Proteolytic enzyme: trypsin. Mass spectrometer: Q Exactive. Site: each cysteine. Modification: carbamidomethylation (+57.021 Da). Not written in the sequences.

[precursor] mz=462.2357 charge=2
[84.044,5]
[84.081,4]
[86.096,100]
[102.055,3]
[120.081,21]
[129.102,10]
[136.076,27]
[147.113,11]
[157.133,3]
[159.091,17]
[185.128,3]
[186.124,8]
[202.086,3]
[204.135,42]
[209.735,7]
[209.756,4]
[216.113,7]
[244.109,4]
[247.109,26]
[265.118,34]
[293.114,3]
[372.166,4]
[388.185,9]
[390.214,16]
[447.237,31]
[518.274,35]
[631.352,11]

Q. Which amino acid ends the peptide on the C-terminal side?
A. Residue: lysine (K).

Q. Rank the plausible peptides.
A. EYLAGWGK
Certainty: 0.99

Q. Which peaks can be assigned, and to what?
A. 86.10 [Imm-L/I], 204.14 [y2], 518.27 [y5], 265.12 [a2], 447.24 [y4], 136.08 [Imm-Y], 159.09 [Imm-W], 390.21 [y3], 631.35 [y6], 147.11 [y1], 129.10 [y1-H2O], 388.19 [b3-H2O], 186.12 [y2-H2O], 216.11 [int(GW-CO)], 84.04 [Imm-E-H2O], 84.08 [Imm-K-NH3], 372.17 [int(AGWG)], 244.11 [int(GW)], 102.06 [a1], 157.13 [int(LA-CO)], 293.11 [b2], 185.13 [int(LA)]